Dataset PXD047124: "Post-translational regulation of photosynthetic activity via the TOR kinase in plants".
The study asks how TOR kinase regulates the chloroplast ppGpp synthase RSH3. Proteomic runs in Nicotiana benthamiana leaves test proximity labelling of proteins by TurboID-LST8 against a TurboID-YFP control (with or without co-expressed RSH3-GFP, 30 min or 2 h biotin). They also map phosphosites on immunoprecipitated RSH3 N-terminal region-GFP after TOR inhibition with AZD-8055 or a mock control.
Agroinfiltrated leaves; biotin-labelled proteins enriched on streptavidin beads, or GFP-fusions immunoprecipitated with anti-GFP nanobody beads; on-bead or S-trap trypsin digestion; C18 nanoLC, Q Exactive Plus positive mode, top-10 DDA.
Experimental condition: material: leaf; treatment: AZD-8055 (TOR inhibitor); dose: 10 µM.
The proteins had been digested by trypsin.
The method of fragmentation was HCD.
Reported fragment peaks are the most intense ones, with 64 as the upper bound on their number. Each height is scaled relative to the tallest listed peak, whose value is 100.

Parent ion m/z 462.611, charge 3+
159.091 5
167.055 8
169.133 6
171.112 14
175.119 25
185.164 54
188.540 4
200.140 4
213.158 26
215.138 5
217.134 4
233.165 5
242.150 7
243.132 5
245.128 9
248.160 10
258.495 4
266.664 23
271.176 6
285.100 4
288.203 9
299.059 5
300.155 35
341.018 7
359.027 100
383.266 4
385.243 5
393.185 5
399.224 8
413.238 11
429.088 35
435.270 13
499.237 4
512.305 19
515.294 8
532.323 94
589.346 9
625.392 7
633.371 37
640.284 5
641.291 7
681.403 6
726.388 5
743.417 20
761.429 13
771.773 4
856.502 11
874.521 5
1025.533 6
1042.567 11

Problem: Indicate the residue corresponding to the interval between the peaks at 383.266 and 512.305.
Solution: The distance between the peaks is 129.039, which fits the residue mass of glutamate (E), 129.043.

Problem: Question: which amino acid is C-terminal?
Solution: R = arginine.

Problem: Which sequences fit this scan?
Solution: IVLGELQTPFIR, probability 99%

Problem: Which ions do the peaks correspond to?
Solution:
- 171.112: internal-LG
- 175.119: y1+
- 185.164: a2+
- 213.158: b2+
- 215.138: internal-EL-CO
- 217.134: internal-PF-CO
- 242.150: internal-LQ
- 243.132: internal-EL
- 245.128: internal-PF
- 266.664: y4++
- 271.176: y2-NH3+
- 288.203: y2+
- 300.155: internal-LGE
- 383.266: b4+
- 399.224: internal-VLGE
- 413.238: internal-LGEL
- 435.270: y3+
- 512.305: b5+
- 515.294: y4-NH3+
- 532.323: y4+
- 625.392: b6+
- 633.371: y5+
- 743.417: y6-H2O+
- 761.429: y6+
- 856.502: y7-H2O+
- 874.521: y7+
- 1042.567: y9-H2O+

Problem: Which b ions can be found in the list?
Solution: b2, b4, b5 and b6.

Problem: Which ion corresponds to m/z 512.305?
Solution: The peak at m/z 512.305 is assigned to b5+, which represents the first 5 residues (IVLGE), charge 1+.